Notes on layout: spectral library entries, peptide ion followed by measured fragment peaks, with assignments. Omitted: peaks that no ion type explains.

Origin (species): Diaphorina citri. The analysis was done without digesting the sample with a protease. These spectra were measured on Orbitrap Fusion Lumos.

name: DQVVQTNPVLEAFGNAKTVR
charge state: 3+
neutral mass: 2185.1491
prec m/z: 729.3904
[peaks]
101.071  0.05 <immonium Q>
120.081  0.10 <immonium F>
169.133  0.06 <internal-PV-CO>
175.119  0.05 <y1>
197.128  0.07 <internal-PV>
201.123  0.04 <internal-TV>
212.103  0.04 <internal-NP>
216.098  0.08 <a2>
226.082  0.07 <b2-H2O>
227.066  0.12 <b2-NH3>
228.134  0.11 <internal-QV>
230.113  0.06 <internal-QT>
244.092  1.00 <b2>
310.211  0.14 <internal-PVL>
311.170  0.06 <internal-NPV>
315.167  0.05 <a3>
326.135  0.05 <b3-NH3>
343.160  0.46 <b3>
375.234  0.05 <y3>
442.227  0.09 <b4>
603.337  0.07 <y11²⁺>
701.396  0.34 <y13²⁺>
745.432  0.16 <y7>
758.417  0.14 <y14²⁺>
808.941  0.19 <y15²⁺>
863.963  0.10 <y16-H2O²⁺>
864.460  0.21 <y16-NH3²⁺>
872.971  0.18 <y16²⁺>
892.501  0.20 <y8>
913.497  0.07 <y17-H2O²⁺>
913.982  0.04 <y17-NH3²⁺>
922.503  0.24 <y17²⁺>
963.537  0.26 <y9>
972.033  0.09 <y18²⁺>
1092.576  0.26 <y10>
1205.663  0.24 <y11>
1401.784  0.25 <y13>
Assignment confidence: 0.99